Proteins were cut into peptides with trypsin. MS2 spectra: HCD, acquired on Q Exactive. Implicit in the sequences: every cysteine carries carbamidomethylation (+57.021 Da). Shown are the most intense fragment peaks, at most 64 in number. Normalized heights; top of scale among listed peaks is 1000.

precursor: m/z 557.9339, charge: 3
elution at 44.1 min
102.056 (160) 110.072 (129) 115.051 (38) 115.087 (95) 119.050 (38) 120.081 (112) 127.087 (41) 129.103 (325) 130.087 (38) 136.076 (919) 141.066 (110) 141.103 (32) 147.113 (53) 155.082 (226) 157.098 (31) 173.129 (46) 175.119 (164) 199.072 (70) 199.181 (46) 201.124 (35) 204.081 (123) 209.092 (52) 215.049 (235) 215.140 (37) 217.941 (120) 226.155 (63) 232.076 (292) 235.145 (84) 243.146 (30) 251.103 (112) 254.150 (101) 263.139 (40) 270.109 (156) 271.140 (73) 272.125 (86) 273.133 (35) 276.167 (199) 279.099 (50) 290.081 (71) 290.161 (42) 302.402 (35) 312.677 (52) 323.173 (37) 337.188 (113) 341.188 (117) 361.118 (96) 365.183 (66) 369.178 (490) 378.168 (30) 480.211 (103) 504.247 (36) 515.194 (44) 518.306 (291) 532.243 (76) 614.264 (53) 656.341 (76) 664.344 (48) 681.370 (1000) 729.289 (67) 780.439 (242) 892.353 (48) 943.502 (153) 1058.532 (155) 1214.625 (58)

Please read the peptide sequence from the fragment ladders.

The 3+ precursor ion, m/z 557.9339, has neutral mass 1670.780 Da.

In the y series, reading runs from the C-terminus and begins at water plus a proton (19.018):
y1 175.119: +156.101 = R
y2 276.167: +101.048 = T
y? 518.306: +242.139 = a gap that may be E + L/I, or K + N (this step gives no order)
y? 681.370: +163.064 = Y
y? 780.439: +99.069 = V
y? 943.502: +163.063 = Y
y? 1058.532: +115.030 = D
y? 1214.625: +156.093 = a gap that may be R, or G + V (this step gives no order)
From the last y ion up to MH+: 457.16 = an open gap

We read the b series from the N-terminus, starting from a proton (1.007):
b2 232.076: +231.069 = a gap that may be A + C(+57.02) (this step gives no order)
b3 361.118: +129.042 = E
b5 515.194: +154.076 = a gap that may be G + P (this step gives no order)
b6 614.264: +99.070 = V
b7 729.289: +115.025 = D
b8 892.353: +163.064 = Y

Between the cleavages of b 361.118 and y 1214.625, by the precursor mass: 97.05 = P
Between the cleavages of b 515.194 and y 1214.625, by the precursor mass: 57.02 = G

These steps get as far as {231.069}EPGVDYVY{242.139}TR, leaving the gaps open.

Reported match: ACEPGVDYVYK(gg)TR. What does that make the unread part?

231.069: AC(cam), 231.068 by calculation
242.139: K(gg), 242.138 by calculation
Total: 1670.772 Da calculated, 1670.780 Da from the precursor.

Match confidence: confident, 99%
Ion assignments: y1 +R 175.12, y2 +T 276.17, y3 +K(gg) 518.31, y4 +Y 681.37, y4^2 341.19, y5 +V 780.44, y6 +Y 943.50, y7 +D 1058.53, y9 +GV 1214.63, y10^2 +P 656.34, b2 +AC 232.08, b3 +E 361.12, b5 +PG 515.19, b6 +V 614.26, b7 +D 729.29, b8 +Y 892.35, y4-17 664.34, a2 204.08, internal-PG-28 127.09, internal-GV-28 129.10, internal-PG 155.08, internal-GV 157.10, internal-YV-28 235.15, internal-DY-28 251.10, internal-PGV 254.15, internal-YV 263.14, internal-GVD 272.13, internal-DY 279.10, internal-CE 290.08, internal-PGVD 369.18, internal-VDY 378.17, internal-PGVDY 532.24, immonium E 102.06, immonium Y 136.08